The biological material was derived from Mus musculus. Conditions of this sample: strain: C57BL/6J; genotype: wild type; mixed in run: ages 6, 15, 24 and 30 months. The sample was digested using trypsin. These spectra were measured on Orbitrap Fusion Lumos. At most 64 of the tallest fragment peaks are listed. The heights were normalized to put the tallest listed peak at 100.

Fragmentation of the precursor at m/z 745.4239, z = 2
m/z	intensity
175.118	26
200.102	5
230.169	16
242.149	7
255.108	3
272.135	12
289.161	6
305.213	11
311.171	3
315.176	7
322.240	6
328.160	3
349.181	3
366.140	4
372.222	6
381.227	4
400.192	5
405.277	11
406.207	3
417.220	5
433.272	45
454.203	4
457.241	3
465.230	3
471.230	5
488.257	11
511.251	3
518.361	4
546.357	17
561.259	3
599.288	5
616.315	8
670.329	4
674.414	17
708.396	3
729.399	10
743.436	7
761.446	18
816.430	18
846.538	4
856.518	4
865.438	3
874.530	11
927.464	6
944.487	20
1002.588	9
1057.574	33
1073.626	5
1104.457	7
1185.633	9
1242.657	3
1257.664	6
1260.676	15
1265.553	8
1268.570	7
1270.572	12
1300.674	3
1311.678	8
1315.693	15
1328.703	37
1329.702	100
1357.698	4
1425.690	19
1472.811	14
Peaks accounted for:
  175.118 y1
  289.161 y2
  417.220 y3
  488.257 y4
  616.315 y5
  729.399 y6
  816.430 y7
  944.487 y8
  1057.574 y9
  433.272 b1
  546.357 b2
  674.414 b3
  761.446 b4
  874.530 b5
  1002.588 b6
  1073.626 b7
  272.135 y2-NH3
  400.192 y3-NH3
  471.230 y4-NH3
  599.288 y5-NH3
  927.464 y8-NH3
  743.436 b4-H2O
  856.518 b5-H2O
  405.277 a1
  518.361 a2
  846.538 a5
  200.102 internal QA
  242.149 internal LQ
  328.160 internal QAQ
  457.241 internal QSLQ
  305.213 tag ion
Putative peptide: [+304.2071]-QLQSLQAQNR
Estimated confidence: almost certain, 99%
Chemical formula: C56[13C]7H109N19[15N]2O20 | Calculated mass: 1488.8333 Da | Explained intensity: 51% | Backbone bonds with an ion: 9 of 9 | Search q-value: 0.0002 | Organism: Mus musculus | Precursor neutral mass: 1488.833 Da | Order not shown by the fragments: none